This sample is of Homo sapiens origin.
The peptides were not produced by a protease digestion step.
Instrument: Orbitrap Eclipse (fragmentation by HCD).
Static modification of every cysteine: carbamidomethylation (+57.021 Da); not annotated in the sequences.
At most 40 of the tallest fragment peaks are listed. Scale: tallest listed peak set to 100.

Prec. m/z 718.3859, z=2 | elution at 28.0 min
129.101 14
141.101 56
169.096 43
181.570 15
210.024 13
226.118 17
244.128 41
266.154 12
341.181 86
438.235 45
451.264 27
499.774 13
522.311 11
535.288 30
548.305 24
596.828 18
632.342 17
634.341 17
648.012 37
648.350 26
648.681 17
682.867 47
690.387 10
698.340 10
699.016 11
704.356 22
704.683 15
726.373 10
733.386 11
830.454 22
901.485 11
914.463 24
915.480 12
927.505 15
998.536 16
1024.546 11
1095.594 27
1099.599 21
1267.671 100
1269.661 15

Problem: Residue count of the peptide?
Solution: The peptide has 15 residues.

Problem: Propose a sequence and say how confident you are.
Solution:
#1 APPAGKPQGPPPPPQ	very strong, 99%

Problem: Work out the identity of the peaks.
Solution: 244.128 (y2), 341.181 (y3), 438.235 (y4), 535.288 (y5), 632.342 (y6), 914.463 (y9), 1099.599 (y11), 1267.671 (y13), 634.341 (y13++), 682.867 (y14++), 169.096 (b2), 266.154 (b3), 522.311 (b6), 901.485 (b10), 998.536 (b11), 499.774 (b11++), 1095.594 (b12), 548.305 (b12++), 596.828 (b13++), 226.118 (y2-H2O), 141.101 (a2), 451.264 (internal PPAGK)

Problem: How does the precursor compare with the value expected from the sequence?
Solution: A theoretical m/z of 718.3883 puts the error at -3.3 ppm.